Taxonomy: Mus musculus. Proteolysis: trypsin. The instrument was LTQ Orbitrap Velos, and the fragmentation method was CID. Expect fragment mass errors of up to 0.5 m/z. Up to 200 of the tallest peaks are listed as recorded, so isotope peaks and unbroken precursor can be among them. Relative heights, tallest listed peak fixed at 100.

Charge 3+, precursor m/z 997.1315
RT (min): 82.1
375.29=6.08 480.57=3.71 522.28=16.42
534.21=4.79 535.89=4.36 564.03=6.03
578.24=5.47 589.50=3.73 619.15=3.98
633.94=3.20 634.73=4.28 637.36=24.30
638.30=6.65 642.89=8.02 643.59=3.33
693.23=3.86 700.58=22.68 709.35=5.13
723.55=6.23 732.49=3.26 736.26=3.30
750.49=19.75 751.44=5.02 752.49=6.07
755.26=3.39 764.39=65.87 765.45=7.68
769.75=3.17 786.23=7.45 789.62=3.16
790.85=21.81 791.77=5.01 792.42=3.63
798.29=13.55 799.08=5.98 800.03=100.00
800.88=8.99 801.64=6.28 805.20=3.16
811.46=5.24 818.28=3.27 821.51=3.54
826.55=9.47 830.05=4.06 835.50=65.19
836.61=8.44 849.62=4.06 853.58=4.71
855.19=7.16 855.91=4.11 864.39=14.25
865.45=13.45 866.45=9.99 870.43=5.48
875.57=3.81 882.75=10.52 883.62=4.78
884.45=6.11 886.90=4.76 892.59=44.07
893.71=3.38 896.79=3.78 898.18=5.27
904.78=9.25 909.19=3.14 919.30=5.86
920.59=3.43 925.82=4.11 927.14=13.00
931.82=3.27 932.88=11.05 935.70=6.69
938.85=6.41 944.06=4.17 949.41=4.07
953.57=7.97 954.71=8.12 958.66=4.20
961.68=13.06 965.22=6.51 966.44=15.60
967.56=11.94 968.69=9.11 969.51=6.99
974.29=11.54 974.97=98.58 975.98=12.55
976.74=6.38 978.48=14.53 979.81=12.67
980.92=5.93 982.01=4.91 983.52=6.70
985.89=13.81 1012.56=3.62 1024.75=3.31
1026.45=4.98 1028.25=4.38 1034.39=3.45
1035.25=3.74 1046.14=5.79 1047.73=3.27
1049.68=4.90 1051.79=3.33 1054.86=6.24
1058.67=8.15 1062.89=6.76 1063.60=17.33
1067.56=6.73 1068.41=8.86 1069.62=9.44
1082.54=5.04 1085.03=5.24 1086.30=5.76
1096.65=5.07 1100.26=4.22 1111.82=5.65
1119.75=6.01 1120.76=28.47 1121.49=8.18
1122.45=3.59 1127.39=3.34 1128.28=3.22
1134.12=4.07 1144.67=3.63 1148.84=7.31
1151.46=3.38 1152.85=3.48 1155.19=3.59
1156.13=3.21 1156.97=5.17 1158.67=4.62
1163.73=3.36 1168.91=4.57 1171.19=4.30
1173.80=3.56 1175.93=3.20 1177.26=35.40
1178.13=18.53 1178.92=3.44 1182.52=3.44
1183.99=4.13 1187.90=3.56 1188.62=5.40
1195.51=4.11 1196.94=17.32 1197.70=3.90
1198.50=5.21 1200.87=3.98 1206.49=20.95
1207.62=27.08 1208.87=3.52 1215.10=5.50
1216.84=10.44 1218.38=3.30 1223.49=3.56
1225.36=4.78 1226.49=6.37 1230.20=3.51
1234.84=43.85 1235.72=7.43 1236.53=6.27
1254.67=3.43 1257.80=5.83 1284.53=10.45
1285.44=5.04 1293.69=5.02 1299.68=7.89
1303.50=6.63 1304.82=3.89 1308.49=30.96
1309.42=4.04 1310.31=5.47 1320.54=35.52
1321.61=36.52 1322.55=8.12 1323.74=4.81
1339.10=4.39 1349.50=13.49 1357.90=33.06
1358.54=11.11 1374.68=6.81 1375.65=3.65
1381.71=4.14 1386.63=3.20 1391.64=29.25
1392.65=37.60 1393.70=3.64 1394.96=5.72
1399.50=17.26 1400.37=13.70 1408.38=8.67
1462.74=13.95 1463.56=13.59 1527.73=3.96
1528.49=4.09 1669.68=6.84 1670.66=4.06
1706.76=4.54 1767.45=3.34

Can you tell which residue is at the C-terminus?
The residue is arginine (R).

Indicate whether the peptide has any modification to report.
Yes, specifically a TMT 6/10/11-plex tag on the N-terminus and N-ethylmaleimide on C16.

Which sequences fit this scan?
[TMT6plex]-LHGADTEDSEDQAANC[Nethylmaleimide]LDLDFVTR 99%

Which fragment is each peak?
375.29 y3
522.28 y4
637.36 y5
638.30 y5+i
642.89 b10^2
700.58 b11^2
750.49 y6
751.44 y6+i
764.39 b12^2
790.85 b13-18^2
800.03 b13^2
826.55 b14-18^2
835.50 b14^2
892.59 b15^2
961.68 y16^2
978.48 y8
1068.41 b8
1120.76 b18^2
1177.26 b19^2
1206.49 y9
1234.84 b20^2
1284.53 b10
1285.44 b10+i
1308.49 b21^2
1320.54 y10
1321.61 y10+i
1357.90 b22^2
1391.64 y11
1399.50 b11
1400.37 b11+i
1408.38 b23^2
1462.74 y12
1463.56 y12+i
1527.73 b12
1669.68 b14
1670.66 b14+i

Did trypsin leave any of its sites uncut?
It has none.